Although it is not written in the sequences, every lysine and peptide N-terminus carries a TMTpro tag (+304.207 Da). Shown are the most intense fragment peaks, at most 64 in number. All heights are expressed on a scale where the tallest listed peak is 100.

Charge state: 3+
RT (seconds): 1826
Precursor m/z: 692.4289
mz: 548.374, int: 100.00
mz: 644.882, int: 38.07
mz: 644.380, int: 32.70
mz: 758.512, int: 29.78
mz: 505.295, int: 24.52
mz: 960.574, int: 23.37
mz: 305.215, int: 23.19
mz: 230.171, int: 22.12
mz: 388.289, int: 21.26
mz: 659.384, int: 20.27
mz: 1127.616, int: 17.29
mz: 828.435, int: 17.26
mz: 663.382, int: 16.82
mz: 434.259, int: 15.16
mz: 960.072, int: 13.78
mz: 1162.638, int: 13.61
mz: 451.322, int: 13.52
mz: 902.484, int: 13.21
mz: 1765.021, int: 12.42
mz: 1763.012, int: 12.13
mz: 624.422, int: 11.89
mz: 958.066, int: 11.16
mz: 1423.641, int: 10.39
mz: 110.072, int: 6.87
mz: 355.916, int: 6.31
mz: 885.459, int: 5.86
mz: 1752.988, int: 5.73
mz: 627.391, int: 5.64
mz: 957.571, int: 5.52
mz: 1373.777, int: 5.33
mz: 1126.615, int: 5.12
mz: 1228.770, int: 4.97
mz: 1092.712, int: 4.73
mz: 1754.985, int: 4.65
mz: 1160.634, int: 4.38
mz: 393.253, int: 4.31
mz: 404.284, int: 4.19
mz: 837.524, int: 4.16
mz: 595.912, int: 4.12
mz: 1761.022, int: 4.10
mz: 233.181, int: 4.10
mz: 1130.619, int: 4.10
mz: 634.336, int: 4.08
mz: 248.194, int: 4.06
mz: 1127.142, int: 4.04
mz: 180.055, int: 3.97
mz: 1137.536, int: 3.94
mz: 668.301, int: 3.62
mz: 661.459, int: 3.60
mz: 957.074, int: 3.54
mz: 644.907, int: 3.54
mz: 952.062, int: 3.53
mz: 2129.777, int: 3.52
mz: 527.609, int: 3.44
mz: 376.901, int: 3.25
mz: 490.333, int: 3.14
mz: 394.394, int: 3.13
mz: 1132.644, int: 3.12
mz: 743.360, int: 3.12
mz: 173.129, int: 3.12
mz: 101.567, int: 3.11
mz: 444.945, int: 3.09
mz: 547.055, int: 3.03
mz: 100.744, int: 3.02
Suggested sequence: EAWHGKPLPK
Chance of being right: 99%
Mods: only the fixed ones
Elemental formula: C79[13C]21H158N18[15N]6O22
Bond coverage: 8 of 9
Protein match: Transketolase (Tkt, P40142)
Residues: 255-264
Precursor neutral mass: 2074.265 Da
Residues whose order the peaks leave open: W3-H4
Fragment assignments: 548.374: y2+, 758.512: y4+, 505.295: b2+, 305.215: tag ion, 659.384: b6++, 828.435: b4+, 663.382: a3+, 434.259: b1+, 451.322: y1+, 624.422: y6++, 110.072: immonium H, 885.459: b5+, 627.391: int. HGK, 595.912: y5++, 661.459: y3+

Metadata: Sample from Mus musculus. Recorded for this sample: run type: fraction series; material: white adipose tissue; fraction: basic pH reverse phase fraction 40. Enzyme used for proteolysis: trypsin. The instrument was Q Exactive HF, and the fragmentation method was HCD.